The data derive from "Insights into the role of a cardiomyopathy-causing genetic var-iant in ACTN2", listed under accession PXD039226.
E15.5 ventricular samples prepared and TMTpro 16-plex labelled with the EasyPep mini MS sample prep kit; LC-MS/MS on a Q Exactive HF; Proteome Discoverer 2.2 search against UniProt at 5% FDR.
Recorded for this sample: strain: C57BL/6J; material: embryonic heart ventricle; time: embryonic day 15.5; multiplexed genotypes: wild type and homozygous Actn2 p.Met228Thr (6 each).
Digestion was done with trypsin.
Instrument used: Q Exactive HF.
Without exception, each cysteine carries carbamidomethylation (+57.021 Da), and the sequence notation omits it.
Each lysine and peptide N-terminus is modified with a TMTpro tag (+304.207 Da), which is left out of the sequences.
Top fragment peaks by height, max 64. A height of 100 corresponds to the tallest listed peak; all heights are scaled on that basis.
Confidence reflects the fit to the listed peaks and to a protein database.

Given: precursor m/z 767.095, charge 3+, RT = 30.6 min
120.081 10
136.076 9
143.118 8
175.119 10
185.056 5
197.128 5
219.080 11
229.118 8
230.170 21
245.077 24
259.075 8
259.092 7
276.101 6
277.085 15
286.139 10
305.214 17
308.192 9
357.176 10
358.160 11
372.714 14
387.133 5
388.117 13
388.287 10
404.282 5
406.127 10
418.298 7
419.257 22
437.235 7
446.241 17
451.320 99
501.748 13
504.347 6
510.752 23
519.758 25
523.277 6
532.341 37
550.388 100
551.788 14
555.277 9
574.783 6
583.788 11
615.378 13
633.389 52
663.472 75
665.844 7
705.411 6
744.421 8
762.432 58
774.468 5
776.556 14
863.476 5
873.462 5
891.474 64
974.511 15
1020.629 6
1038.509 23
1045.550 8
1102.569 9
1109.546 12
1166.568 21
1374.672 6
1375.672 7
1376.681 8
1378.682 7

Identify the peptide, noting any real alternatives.
NLTEEM[+15.9949]AGLDEIIVK [confident]

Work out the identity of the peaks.
y1 (451.32) | y2 (550.39) | y3 (663.47) | y4 (776.56) | y6 (1020.63) | b1 (419.26) | b2 (532.34) | b3 (633.39) | b4 (762.43) | b5 (891.47) | b6 (1038.51) | b7 (1109.55) | b8 (1166.57) | b3-H2O (615.38) | b4-H2O (744.42) | b5-H2O (873.46) | b6-CH4SO (974.51) | b7-CH4SO (1045.55) | b8-CH4SO (1102.57) | a2 (504.35) | a5 (863.48) | int. M[+15.9949]A (219.08) | int. LD (229.12) | int. DE (245.08) | int. EM[+15.9949]-H2O (259.08) | int. EE (259.09) | int. M[+15.9949]AG (276.10) | int. EM[+15.9949] (277.09) | int. GLD (286.14) | int. AGLD (357.18) | int. LDE (358.16) | int. EEM[+15.9949]-H2O (388.12) | int. EEM[+15.9949] (406.13) | intact tag (305.21)

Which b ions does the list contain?
b1, b2, b3, b4, b5, b6, b7 and b8.

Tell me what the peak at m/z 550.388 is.
At m/z 550.388: y2, corresponding to the last 2 residues (VK), charge 1+.